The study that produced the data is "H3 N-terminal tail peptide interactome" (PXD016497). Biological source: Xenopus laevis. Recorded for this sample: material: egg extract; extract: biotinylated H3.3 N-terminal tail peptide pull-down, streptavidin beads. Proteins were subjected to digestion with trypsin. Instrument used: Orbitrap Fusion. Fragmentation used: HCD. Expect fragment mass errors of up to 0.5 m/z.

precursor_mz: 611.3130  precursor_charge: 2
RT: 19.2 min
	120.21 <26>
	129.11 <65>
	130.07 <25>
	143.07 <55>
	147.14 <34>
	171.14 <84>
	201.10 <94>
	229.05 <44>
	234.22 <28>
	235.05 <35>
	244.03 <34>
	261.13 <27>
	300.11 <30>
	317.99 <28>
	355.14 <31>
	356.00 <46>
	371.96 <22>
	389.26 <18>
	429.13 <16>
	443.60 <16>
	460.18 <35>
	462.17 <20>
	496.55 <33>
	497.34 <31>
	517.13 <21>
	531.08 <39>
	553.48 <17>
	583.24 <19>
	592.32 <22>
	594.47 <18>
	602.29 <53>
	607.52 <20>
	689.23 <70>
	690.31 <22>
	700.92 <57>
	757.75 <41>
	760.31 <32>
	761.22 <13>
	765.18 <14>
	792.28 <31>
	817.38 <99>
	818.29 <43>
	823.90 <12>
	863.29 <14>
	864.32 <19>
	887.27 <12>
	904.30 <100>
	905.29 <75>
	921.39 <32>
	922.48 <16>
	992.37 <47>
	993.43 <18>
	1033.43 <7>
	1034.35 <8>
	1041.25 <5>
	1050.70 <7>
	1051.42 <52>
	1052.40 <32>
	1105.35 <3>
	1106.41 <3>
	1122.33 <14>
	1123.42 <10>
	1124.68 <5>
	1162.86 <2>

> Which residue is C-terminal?
Lysine, written K.

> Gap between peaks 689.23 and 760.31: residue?
A residue mass of 71.04, that of alanine (A), matches the observed gap of 71.08.

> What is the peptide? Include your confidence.
VAFSGASAAAQNK
Estimated probability: 99%

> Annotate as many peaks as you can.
{"y1-H2O": 129.11, "a2": 143.07, "y1": 147.14, "b2": 171.14, "y2": 261.13, "b3-H2O": 300.11, "b3": 317.99, "y3": 389.26, "y4": 460.18, "b5": 462.17, "y5": 531.08, "y7": 689.23, "y7 M+1": 690.31, "y8": 760.31, "y8 M+1": 761.22, "y9": 817.38, "y9 M+1": 818.29, "y10-NH3": 887.27, "y10": 904.30, "y11-H2O": 1033.43, "y11-NH3": 1034.35, "y11": 1051.42, "y11 M+1": 1052.40, "y12-NH3": 1105.35}

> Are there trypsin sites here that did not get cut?
Zero.

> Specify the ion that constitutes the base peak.
Ion: y10. m/z: 904.30. Corresponds to the last 10 residues (SGASAAAQNK), charge 1+.

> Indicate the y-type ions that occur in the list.
y1, y2, y3, y4, y5, y7, y8, y9, y10 and y11.